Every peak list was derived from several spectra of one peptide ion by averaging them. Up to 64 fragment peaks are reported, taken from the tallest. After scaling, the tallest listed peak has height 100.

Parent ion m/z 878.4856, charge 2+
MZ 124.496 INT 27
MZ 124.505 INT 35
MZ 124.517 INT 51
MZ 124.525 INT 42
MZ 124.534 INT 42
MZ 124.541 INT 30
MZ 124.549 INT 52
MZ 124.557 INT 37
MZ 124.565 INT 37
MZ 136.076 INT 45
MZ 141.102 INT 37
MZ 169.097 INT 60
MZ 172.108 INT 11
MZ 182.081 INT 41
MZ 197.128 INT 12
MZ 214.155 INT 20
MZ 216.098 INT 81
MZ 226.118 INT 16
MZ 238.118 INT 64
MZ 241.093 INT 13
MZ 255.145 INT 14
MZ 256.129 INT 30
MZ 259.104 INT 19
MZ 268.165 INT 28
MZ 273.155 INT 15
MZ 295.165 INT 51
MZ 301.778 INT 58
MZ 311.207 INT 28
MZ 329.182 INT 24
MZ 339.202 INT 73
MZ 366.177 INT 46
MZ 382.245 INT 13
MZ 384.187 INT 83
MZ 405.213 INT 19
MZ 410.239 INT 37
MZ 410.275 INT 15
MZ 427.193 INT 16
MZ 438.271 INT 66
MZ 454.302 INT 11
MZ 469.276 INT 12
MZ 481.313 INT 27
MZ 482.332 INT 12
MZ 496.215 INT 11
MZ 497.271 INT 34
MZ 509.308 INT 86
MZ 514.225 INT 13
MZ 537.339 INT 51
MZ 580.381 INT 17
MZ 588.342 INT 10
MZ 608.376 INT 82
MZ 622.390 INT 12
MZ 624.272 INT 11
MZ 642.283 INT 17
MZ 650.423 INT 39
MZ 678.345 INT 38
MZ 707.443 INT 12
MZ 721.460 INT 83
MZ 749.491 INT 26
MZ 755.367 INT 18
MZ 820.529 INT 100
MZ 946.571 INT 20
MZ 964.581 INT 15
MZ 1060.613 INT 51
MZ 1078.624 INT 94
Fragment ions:
136.076 → Imm-Y
141.102 → a2
169.097 → b2
182.081 → y1
216.098 → SQ internal
226.118 → b3
238.118 → PAS-18 internal
241.093 → GSN-18 internal
256.129 → PAS internal
259.104 → GSN internal
268.165 → PGL internal
295.165 → y2
311.207 → a4
329.182 → SQI internal
339.202 → b4
382.245 → a5
384.187 → PASQ internal
405.213 → y3-18
410.239 → b5
438.271 → PGLAV internal
481.313 → a6
497.271 → PASQI internal
509.308 → b6
537.339 → PGLAVV internal
580.381 → a7
608.376 → b7
678.345 → y6
721.460 → b8
820.529 → b9
946.571 → b11-18
964.581 → b11
1060.613 → b12-18
1078.624 → b12
Candidate sequences: {"APGLAVVLVGSNPASQIY": "almost certain, 99%"}
Mods: none; Calculated monoisotopic mass: 1754.9567 Da; Backbone bonds with an ion: 12 of 17; Source protein: Bifunctional protein FolD (folD, P24186); Residues: 33-50

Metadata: The sample was prepared from Escherichia coli. Note that fragmentation was by HCD.